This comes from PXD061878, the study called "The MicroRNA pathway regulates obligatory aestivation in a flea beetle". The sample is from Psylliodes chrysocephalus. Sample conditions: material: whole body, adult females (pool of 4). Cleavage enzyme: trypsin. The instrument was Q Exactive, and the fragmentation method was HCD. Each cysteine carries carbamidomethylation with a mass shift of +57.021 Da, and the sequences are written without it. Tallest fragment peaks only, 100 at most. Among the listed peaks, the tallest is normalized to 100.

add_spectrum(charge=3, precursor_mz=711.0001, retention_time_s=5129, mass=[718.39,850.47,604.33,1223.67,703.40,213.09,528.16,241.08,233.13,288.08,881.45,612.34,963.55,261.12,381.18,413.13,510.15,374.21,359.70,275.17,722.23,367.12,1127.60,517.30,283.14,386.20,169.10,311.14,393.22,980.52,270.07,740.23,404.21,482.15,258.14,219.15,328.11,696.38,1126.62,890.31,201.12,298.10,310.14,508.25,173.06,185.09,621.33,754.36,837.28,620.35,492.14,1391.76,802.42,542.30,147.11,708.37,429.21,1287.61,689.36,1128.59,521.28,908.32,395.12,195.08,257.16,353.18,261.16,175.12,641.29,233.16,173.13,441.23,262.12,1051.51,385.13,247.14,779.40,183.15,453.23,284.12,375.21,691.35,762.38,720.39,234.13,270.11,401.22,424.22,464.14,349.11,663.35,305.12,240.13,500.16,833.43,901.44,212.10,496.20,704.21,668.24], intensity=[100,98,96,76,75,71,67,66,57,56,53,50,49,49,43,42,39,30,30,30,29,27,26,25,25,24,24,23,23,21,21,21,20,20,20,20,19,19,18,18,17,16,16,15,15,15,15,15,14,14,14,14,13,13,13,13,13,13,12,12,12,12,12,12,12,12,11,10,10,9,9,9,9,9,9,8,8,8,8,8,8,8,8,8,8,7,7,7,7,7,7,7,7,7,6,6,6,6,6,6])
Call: (pyro)-QEGDDPDPAPYLFVSLEQK
Probability correct: 99%
Backbone bonds with an ion: 15 of 18
Protein match: Myosin heavy chain, muscle (PSYICH_LOCUS1747, A0A9P0CBR1)
Protein positions: 7-25
Organism: Psylliodes chrysocephalus
Measured neutral mass: 2129.978 Da
Ions assigned: y1 = 147.11; int(PA) = 169.10; int(GD) = 173.06; int(SL-CO) = 173.13; int(SL) = 201.12; a2 = 213.09; int(FV-CO) = 219.15; int(PY-CO) = 233.13; int(LF-CO) = 233.16; b2 = 241.08; int(FV) = 247.14; y2-H2O = 257.16; y2-NH3 = 258.14; int(PY) = 261.12; int(LF) = 261.16; a3 = 270.11; y2 = 275.17; int(DPA) = 284.12; int(GDD) = 288.08; b3 = 298.10; int(PDP) = 310.14; int(DDP) = 328.11; int(PYL) = 374.21; int(PDPA) = 381.18; a4 = 385.13; y3-H2O = 386.20; b4-H2O = 395.12; y3 = 404.21; b4 = 413.13; int(YLF) = 424.22; int(PAPY) = 429.21; a5 = 500.16; b5-H2O = 510.15; y4 = 517.30; int(PYLF) = 521.28; b5 = 528.16; int(PAPYL) = 542.30; y5 = 604.33; y10^2+ = 612.34; int(PYLFV) = 620.35; int(PDPAPY) = 641.29; int(PAPYLF) = 689.36; y12^2+ = 696.38; y6 = 703.40; b7-H2O = 722.23; b7 = 740.23; y14^2+ = 802.42; y7 = 850.47; b9-H2O = 890.31; y8 = 963.55; y9 = 1126.62; y10 = 1223.67; y12 = 1391.76